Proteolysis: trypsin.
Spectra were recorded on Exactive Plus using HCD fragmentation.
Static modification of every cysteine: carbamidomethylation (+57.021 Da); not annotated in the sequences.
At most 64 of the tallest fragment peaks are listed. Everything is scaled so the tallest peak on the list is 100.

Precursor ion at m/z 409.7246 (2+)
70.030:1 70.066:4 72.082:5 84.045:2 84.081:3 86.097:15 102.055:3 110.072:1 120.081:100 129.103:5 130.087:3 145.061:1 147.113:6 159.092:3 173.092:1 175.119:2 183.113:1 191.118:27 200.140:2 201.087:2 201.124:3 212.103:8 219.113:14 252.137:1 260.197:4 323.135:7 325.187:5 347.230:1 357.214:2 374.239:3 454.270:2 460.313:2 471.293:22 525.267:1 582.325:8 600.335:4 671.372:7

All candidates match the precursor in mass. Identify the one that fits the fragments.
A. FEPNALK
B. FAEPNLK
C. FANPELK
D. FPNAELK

FAEPNLK, candidate B.

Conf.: 99%
Peak assignments: 70.07 (imm P), 84.05 (imm E-18), 84.08 (imm K-17), 86.10 (imm L/I), 102.06 (imm E), 120.08 (imm F), 129.10 (y1-18), 130.09 (y1-17), 147.11 (y1), 173.09 (AE-28 internal), 191.12 (a2), 201.09 (AE internal), 212.10 (PN internal), 219.11 (b2), 260.20 (y2), 325.19 (PNL internal), 357.21 (y3-17), 374.24 (y3), 454.27 (y4-17), 471.29 (y4), 582.33 (y5-18), 600.34 (y5), 671.37 (y6)